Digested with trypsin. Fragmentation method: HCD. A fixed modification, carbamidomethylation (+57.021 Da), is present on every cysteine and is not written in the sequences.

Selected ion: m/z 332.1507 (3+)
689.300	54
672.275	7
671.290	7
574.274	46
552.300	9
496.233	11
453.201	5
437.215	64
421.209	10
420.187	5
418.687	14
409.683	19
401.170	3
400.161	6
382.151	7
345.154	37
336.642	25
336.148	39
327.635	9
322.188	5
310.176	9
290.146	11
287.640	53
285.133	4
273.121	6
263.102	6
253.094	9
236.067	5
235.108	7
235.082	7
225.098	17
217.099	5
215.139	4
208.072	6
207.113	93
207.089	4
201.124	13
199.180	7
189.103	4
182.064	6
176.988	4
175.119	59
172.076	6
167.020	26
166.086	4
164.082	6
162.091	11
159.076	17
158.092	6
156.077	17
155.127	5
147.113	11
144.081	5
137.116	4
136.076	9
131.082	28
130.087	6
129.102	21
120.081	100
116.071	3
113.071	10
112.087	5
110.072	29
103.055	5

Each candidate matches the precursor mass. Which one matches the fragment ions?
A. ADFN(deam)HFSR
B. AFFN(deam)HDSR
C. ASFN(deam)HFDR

Select C (ASFN(deam)HFDR).

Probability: 0.99
Annotation: Imm-H = 110.07; Imm-R-NH3 = 112.09; Imm-F = 120.08; a2+ = 131.08; y1-NH3+ = 158.09; b2+ = 159.08; y1+ = 175.12; internal SF-CO = 207.11; internal SF-H2O = 217.10; internal N(deam)H-CO = 225.10; internal SF = 235.11; internal N(deam)H = 253.09; internal FN(deam) = 263.10; y2-NH3+ = 273.12; internal HF = 285.13; y4++ = 287.64; y2+ = 290.15; y5-H2O++ = 336.15; y5-NH3++ = 336.64; y5++ = 345.15; internal FN(deam)H = 400.16; y6-H2O++ = 409.68; y6++ = 418.69; y3-NH3+ = 420.19; y3+ = 437.22; y7-H2O++ = 453.20; y4+ = 574.27; y5-H2O+ = 671.29; y5-NH3+ = 672.28; y5+ = 689.30